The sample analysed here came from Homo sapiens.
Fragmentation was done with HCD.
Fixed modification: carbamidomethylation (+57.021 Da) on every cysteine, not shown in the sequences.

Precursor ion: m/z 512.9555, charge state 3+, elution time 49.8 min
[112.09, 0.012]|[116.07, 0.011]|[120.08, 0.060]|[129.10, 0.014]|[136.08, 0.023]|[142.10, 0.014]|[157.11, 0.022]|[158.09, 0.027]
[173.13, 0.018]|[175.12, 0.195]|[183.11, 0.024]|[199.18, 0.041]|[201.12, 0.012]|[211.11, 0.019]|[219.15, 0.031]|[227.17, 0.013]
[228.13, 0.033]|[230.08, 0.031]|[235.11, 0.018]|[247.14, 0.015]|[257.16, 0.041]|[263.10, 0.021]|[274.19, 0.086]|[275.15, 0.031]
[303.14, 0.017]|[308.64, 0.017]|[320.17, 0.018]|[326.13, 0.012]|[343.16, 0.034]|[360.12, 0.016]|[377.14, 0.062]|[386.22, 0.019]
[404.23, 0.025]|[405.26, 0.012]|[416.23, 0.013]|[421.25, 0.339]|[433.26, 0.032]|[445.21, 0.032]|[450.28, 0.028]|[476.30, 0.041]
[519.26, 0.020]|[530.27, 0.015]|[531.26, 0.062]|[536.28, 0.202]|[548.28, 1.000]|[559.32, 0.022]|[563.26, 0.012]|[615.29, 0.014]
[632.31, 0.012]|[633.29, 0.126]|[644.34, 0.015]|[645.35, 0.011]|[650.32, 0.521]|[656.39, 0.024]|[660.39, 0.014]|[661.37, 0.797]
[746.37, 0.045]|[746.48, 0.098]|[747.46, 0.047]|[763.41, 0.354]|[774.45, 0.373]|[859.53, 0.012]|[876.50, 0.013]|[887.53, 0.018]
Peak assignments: y1 175.12; y2 274.19; y3 421.25; y4 536.28; y5 650.32; y6 763.41; y7 876.50; b2 320.17; b3 433.26; b4 548.28; b5 661.37; b6 774.45; b7 887.53; y1-H2O 157.11; y1-NH3 158.09; y2-NH3 257.16; y3-NH3 404.23; y4-NH3 519.26; y5-H2O 632.31; y5-NH3 633.29; b2-NH3 303.14; b3-NH3 416.23; b4-H2O 530.27; b4-NH3 531.26; b5-NH3 644.34; a3 405.26; a7 859.53; int(LI-CO) 199.18; int(FV-CO) 219.15; int(LI) 227.17; int(LN) 228.13; int(ND) 230.08; int(DF-CO) 235.11; int(FV) 247.14; int(DF) 263.10; int(LND) 343.16; int(NDF) 377.14; imm. R-NH3 112.09; imm. F 120.08; imm. Y 136.08
Shortlist: {"RYLDLILNDFVR": "confident, 99%"}
Mods: none | Calculated mass: 1535.8460 Da | Precursor error: -0.9 ppm | Cleavages seen: 10 of 11 | Protein: Lysine--tRNA ligase (KARS1, Q15046) | Location: 230-241 | Protein's organism: Homo sapiens | Precursor neutral mass: 1535.845 Da